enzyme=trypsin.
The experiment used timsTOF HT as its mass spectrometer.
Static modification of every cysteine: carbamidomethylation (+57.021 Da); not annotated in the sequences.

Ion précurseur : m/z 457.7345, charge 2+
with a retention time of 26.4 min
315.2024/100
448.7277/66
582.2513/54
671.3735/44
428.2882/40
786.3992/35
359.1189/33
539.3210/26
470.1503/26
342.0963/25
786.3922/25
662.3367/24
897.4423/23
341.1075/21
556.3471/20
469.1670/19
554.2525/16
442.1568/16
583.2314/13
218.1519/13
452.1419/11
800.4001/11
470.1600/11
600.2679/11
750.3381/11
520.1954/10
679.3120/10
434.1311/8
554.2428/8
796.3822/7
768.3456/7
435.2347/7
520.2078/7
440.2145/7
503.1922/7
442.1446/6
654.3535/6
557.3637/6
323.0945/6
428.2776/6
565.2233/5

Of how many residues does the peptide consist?
8 residues.

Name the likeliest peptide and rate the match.
QDDQLPAK - confident, 99%

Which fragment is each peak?
y2 = 218.1519 | y3 = 315.2024 | b3-H2O = 341.1075 | b3-NH3 = 342.0963 | b3 = 359.1189 | y4 = 428.2882 | precursor-H2O++ = 448.7277 | b4-H2O = 469.1670 | b4-NH3 = 470.1503 | y5-NH3 = 539.3210 | y5 = 556.3471 | b5-H2O = 582.2513 | b5-NH3 = 583.2314 | b5 = 600.2679 | y6-NH3 = 654.3535 | y6 = 671.3735 | b6-H2O = 679.3120 | b7-H2O = 750.3381 | b7 = 768.3456 | y7 = 786.3992

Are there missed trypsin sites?
No site was missed.

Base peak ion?
The ion at m/z 315.2024 is y3, corresponding to the last 3 residues (PAK), charge 1+.

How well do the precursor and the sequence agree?
The mass error is +4.3 ppm, as the calculated m/z is 457.7325.

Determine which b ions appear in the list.
b3, b5 and b7.